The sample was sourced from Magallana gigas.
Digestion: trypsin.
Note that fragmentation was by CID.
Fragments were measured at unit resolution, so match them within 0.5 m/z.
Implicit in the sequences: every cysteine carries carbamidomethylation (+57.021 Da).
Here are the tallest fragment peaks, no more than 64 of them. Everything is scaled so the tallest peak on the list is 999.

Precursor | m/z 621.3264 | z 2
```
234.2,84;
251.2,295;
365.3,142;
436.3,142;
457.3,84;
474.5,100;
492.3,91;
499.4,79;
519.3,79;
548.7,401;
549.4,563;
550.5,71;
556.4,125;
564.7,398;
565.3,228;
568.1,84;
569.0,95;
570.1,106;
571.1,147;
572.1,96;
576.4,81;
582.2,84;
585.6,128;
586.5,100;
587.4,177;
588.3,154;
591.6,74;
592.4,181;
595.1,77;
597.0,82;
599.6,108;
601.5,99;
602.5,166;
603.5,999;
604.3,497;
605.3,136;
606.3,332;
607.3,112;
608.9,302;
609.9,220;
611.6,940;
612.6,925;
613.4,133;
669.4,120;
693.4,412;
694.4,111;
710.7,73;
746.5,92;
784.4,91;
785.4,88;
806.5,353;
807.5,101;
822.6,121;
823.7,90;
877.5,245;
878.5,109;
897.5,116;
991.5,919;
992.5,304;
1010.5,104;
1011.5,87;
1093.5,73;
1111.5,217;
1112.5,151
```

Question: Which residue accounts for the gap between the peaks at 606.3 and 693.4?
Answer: The distance between the peaks is 87.1, which fits the residue mass of serine (S), 87.0.

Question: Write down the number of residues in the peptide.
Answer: It contains 12 residues.

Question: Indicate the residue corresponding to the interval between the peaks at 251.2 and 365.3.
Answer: The spacing comes out at 114.1. That corresponds to asparagine (N), residue mass 114.0.

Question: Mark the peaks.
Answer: 519.3 [y5] | 606.3 [y6] | 693.4 [y7] | 806.5 [y8] | 877.5 [y9] | 991.5 [y10] | 564.7 [y11²⁺] | 251.2 [b2] | 365.3 [b3] | 436.3 [b4] | 549.4 [b5] | 1111.5 [y11-NH3] | 550.5 [b5 M+1] | 607.3 [y6 M+1] | 694.4 [y7 M+1] | 807.5 [y8 M+1] | 878.5 [y9 M+1] | 992.5 [y10 M+1] | 1112.5 [y11-NH3 M+1]

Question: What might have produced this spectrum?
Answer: IHNALSSAAAMR [near certain]

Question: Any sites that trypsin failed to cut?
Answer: No, none.

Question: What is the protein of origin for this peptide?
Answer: Protein aidB (CGI_10017141, K1Q7J4), residues 366 to 377; it is shared, with other genes numbering 1.

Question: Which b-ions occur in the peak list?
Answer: b2, b3, b4 and b5.